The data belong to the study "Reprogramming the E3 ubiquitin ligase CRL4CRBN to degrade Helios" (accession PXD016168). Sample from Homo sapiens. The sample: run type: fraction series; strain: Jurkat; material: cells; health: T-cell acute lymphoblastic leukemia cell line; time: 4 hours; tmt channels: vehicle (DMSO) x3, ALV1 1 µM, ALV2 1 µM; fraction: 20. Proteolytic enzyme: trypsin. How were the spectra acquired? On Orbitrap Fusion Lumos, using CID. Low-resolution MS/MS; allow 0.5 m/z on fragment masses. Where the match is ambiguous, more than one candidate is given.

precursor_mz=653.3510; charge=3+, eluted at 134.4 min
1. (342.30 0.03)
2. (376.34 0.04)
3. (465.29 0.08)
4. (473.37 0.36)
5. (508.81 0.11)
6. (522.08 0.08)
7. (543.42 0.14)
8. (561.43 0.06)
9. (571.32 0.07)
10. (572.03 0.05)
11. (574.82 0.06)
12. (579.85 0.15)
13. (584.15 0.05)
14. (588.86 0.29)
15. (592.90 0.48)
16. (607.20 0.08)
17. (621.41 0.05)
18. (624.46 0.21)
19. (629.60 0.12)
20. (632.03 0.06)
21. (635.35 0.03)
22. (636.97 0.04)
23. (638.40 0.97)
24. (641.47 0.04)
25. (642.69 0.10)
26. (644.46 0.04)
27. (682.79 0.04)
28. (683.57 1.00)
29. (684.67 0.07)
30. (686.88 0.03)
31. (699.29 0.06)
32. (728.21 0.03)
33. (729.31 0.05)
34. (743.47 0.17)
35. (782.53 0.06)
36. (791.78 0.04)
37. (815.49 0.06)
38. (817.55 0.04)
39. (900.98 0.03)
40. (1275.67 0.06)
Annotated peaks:
- y4++, 342.30
- y1, 376.34
- b5++, 465.29
- y2, 473.37
- b6++, 508.81
- b7-H2O++, 579.85
- b7++, 588.86
- b8-H2O++, 629.60
- y9-H2O++, 632.03
- b8++, 638.40
- y4, 683.57
- y4 isotope, 684.67
- b9++, 686.88
- b10++, 743.47
- y5, 782.53
- b4, 815.49
- b8, 1275.67
Potential peptides:
* (tmt)-DWFHNSC(cam)VPLPK(tmt) (prob. 99%)
Mods: a TMT 6/10/11-plex tag on the N-terminus, carbamidomethylation on C7 and a TMT 6/10/11-plex tag on K12; Elemental formula: C85[13C]8H138N20[15N]2O22S; Monoisotopic mass: 1957.0286 Da; Precursor mass error: +1.3 ppm; Explained intensity: 66%; Residues whose order the peaks leave open: D1-H4